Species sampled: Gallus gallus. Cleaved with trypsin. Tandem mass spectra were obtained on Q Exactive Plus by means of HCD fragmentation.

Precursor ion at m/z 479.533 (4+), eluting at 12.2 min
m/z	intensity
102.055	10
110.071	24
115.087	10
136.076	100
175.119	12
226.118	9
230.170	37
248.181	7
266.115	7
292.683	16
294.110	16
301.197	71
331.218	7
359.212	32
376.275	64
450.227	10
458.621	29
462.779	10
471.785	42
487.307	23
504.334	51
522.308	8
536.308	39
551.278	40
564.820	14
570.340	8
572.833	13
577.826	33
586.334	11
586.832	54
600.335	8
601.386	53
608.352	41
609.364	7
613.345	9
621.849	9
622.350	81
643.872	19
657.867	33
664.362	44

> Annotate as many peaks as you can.
102.06 -> imm E, 226.12 -> PQ internal, 230.17 -> intact tag, 292.68 -> y3-NH3^2, 301.20 -> y3^2, 331.22 -> a1, 359.21 -> b1, 376.28 -> y1, 462.78 -> b4-H2O^2, 471.79 -> b4^2, 487.31 -> y2-NH3, 504.33 -> y2, 536.31 -> b5^2, 577.83 -> b6-H2O^2, 586.83 -> b6^2, 601.39 -> y3, 613.35 -> b7-H2O^2, 622.35 -> b7^2, 657.87 -> b8^2

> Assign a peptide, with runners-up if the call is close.
[TMT6plex]-EPEK[TMT6plex]ETAAPQK[TMT6plex] - almost certain

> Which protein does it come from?
Coiled-coil domain containing 137 (CCDC137, A0A8V1ANZ5), residues 145 to 155.

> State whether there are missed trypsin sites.
Cleavage was missed after K4, for a total of 1.

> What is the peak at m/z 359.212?
You are looking at b1 at m/z 359.212, which corresponds to the first residue (E), charge 1+.